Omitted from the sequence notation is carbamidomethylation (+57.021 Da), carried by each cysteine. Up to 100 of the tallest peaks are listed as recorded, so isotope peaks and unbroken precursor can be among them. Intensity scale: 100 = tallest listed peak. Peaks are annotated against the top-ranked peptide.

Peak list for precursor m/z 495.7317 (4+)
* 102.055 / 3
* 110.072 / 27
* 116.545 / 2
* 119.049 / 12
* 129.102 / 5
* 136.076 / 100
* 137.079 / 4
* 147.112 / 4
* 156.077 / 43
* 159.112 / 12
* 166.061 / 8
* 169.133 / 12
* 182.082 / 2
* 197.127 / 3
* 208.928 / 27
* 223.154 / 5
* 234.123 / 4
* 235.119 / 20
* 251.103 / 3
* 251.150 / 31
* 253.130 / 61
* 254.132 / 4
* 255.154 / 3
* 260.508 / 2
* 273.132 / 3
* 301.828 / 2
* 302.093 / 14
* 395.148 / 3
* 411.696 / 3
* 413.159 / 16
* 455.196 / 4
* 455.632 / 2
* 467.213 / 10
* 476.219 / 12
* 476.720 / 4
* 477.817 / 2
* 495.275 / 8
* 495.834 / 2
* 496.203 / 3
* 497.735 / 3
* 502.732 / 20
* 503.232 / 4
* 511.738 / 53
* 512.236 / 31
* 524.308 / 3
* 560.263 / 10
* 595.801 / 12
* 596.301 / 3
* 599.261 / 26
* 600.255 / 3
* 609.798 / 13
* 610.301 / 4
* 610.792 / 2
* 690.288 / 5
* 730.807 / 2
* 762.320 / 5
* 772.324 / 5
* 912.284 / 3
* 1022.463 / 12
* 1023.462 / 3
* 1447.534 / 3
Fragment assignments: 156.077 y1 +H, 253.130 y2 +P, 413.159 y3 +C, 599.261 y5 +SV, 762.320 y6 +Y, 251.150 b2 +LH, 411.696 b7^2, 476.219 b8^2 +E, 1022.463 b9 +A, 511.738 b9^2, 560.263 b10^2 +P, 609.798 b11^2 +V, 235.119 y2-18, 395.148 y3-18, 467.213 b8-18^2, 502.732 b9-18^2, 223.154 a2, 169.133 int(PV-28), 197.127 int(PV), 251.103 int(YS), 102.055 immonium E, 110.072 immonium H, 136.076 immonium Y, 137.079 immonium Y 13C, 254.132 y2 13C, 476.720 b8^2 13C, 503.232 b9-18^2 13C, 512.236 b9^2 13C, 610.301 b11^2 13C, 1023.462 b9 13C
Plausible peptides: {"LHTFEGHEAPVYSVCPH": "99%"}
Mods: only the fixed ones
Formula: C89H126N24O26S
Theoretical neutral mass: 1978.8996 Da
Precursor mass error: -1.0 ppm
Backbone bonds with an ion: 10 of 16
Neutral mass: 1978.898 Da
Cleavage: one end was not made by the enzyme
Residues the ladder does not order: L1-H2, T3-H7, S13-V14

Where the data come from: Taxon: Arabidopsis thaliana. Conditions of this sample: strain: Columbia-0; genotype: wild type. The sample was digested using trypsin. Fragmentation by HCD; spectra measured on Q Exactive HF.